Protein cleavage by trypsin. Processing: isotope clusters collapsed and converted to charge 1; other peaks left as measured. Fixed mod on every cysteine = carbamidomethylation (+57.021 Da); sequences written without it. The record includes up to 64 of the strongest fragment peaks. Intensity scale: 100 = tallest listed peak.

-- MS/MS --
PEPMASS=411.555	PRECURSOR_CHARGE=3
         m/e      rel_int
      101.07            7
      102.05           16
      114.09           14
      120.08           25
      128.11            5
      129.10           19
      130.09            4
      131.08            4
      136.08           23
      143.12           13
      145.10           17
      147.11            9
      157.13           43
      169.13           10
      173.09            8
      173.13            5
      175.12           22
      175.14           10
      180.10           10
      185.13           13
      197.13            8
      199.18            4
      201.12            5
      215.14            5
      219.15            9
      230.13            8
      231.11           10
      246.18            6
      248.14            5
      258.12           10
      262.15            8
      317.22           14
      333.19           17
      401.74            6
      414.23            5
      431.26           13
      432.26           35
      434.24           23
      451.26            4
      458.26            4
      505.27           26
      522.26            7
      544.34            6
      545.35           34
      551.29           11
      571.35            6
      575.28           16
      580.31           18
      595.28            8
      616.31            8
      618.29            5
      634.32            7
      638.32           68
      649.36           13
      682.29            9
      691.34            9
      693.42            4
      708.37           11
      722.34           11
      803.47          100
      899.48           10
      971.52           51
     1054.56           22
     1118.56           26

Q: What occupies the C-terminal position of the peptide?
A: Arginine (R)

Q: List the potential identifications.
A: IKDELEATASR [secure, 99%]

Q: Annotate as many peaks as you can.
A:
102.05  immonium E
175.12  y1
262.15  y2
333.19  y3
434.24  y4
505.27  y5
616.31  y6-H2O
634.32  y6

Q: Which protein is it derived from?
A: Nuclear pore complex protein Nup155a (NbNup155a, W6JLG5), residues 1195 to 1205.